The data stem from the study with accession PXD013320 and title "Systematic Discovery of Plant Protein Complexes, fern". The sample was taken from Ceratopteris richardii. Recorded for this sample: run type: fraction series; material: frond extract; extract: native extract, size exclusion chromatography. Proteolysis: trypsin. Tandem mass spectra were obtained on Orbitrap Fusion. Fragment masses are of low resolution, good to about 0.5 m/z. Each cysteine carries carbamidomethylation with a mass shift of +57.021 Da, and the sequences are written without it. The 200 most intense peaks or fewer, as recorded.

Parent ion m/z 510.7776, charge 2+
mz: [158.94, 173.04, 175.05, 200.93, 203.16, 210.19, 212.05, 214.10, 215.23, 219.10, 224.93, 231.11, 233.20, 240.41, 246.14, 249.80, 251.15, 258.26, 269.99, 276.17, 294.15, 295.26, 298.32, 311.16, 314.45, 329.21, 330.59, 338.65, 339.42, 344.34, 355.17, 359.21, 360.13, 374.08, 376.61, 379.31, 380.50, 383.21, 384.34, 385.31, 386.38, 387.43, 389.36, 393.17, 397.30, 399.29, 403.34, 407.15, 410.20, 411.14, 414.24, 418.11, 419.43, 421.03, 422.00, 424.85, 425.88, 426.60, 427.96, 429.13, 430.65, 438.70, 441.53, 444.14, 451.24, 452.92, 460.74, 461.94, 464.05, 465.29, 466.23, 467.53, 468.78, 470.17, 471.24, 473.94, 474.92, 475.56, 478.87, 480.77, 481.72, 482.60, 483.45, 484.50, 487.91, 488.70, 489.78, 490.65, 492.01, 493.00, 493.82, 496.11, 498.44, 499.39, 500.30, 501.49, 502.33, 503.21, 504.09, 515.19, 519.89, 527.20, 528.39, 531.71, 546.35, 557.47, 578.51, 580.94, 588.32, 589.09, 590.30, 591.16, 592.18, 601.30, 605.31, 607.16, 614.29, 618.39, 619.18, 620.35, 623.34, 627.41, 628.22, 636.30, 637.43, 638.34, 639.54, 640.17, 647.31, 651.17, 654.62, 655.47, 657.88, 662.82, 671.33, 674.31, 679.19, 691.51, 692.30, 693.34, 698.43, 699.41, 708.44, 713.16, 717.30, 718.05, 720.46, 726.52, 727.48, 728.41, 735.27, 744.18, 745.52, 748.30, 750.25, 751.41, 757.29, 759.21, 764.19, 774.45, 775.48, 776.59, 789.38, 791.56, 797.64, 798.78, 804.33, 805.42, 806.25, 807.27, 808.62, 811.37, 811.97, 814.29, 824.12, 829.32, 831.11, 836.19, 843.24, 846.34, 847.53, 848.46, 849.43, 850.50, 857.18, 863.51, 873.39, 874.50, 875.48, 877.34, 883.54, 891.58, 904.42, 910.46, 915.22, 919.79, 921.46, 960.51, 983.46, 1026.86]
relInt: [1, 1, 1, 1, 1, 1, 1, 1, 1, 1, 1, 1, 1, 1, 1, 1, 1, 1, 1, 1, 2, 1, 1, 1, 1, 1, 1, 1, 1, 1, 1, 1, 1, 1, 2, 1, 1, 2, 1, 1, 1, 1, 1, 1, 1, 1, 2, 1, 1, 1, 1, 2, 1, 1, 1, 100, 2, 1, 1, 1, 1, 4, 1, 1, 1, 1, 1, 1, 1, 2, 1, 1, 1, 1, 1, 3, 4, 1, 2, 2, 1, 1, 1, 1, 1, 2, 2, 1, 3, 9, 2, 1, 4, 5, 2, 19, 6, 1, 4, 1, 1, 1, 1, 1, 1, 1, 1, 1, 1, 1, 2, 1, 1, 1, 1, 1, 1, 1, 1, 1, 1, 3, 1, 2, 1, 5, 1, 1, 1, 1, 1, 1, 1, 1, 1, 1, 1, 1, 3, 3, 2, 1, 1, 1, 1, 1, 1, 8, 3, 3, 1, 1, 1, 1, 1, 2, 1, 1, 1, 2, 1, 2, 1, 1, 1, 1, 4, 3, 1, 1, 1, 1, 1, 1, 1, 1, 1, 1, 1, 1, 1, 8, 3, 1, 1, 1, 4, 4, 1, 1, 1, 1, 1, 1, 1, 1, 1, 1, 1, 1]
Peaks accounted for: y5 638.34, y7 +PI 848.46, y7^2 424.85, p-18^2 501.49, y5 iso1 639.54, y7 iso1 849.43
Leading candidate: TAPIYTQAR
Posterior probability: 0.99
Modifications: none; Precursor mass error: +0.6 ppm; Bond coverage: 2 of 8; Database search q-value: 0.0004; Neutral mass: 1019.541 Da